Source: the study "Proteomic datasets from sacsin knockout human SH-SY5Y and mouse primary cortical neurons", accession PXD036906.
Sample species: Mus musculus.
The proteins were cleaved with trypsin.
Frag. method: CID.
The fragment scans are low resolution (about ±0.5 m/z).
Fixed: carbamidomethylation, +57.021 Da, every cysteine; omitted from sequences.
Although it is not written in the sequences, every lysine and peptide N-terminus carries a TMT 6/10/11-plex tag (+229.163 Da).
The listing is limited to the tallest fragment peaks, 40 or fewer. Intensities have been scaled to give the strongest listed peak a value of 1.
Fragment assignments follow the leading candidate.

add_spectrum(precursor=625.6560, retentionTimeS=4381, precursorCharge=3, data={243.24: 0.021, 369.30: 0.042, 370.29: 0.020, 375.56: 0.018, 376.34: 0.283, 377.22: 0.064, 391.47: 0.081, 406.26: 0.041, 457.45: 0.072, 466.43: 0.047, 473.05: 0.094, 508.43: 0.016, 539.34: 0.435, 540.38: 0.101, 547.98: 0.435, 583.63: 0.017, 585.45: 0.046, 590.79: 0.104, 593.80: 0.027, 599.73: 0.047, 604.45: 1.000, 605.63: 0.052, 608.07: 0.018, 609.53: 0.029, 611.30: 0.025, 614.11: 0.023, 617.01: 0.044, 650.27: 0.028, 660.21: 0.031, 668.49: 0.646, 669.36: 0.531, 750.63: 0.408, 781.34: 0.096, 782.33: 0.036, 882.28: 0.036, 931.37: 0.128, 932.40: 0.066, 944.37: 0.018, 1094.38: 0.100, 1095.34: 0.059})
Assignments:
y1	376.34
y2	539.34
y3	668.49
y4	781.34
y4^2	391.47
y5^2	473.05
b7	931.37
b7^2	466.43
b8	1094.38
b8^2	547.98
b9^2	604.45
b11^2	750.63
y3-H2O	650.27
y1 M+1	377.22
y2 M+1	540.38
y4 M+1	782.33
b7 M+1	932.40
b8 M+1	1095.34
Putative peptide: DANNDTAYIEYK
Match confidence: very high
Modified residues: only the fixed ones | Chemical formula: C77[13C]8H129N17[15N]2O28 | Protein match: Disco interacting protein 2 homolog C (Dip2c, E9PWR4) | Protein positions: 489-500 | Observed mass: 1873.946 Da | Order not shown by the fragments: D1-A7